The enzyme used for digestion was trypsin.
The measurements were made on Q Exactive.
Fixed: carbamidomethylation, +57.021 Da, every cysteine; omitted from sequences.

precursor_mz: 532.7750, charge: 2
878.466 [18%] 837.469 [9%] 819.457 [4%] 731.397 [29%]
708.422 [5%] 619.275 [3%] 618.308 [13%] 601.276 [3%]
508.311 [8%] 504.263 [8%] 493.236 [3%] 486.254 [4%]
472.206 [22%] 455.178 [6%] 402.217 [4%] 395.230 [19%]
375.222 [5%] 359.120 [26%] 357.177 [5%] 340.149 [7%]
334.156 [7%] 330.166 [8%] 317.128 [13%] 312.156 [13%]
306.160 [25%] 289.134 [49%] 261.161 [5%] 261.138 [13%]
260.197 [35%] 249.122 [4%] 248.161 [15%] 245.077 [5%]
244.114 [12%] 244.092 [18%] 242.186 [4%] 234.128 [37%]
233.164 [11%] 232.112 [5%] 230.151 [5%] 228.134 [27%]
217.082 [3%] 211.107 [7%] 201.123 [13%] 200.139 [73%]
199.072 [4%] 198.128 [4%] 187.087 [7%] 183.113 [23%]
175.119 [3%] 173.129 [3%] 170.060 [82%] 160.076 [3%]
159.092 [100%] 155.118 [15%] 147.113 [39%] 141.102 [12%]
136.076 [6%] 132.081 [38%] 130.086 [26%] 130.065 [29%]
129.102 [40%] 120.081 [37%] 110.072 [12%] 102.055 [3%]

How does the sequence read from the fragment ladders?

Neutral precursor mass: 1063.535 Da, from m/z 532.7750 at charge 2+.

y-ion series, C-terminus onward, starting at 19.018 (water plus a proton):
y1 147.113: +128.095 = K
y2 260.197: +113.084 = L/I
y3 375.222: +115.025 = D
y4 504.263: +129.041 = E
y5 618.308: +114.045 = N
y6 731.397: +113.089 = L/I
y7 878.466: +147.069 = F
End of the y ladder to MH+: 186.08 = W

The peptide WFLNEDIK is the match, with a theoretical mass of 1063.534 Da. Caveat: nothing in these steps tells L from I.

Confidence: confident, 99%
Matched peaks: 102.06 -> imm. E | 120.08 -> imm. F | 129.10 -> y1-H2O | 130.09 -> y1-NH3 | 147.11 -> y1 | 159.09 -> imm. W | 242.19 -> y2-H2O | 260.20 -> y2 | 306.16 -> a2 | 334.16 -> b2 | 357.18 -> internal LNE | 359.12 -> internal NED | 375.22 -> y3 | 472.21 -> internal LNED | 486.25 -> y4-H2O | 504.26 -> y4 | 601.28 -> y5-NH3 | 618.31 -> y5 | 731.40 -> y6 | 878.47 -> y7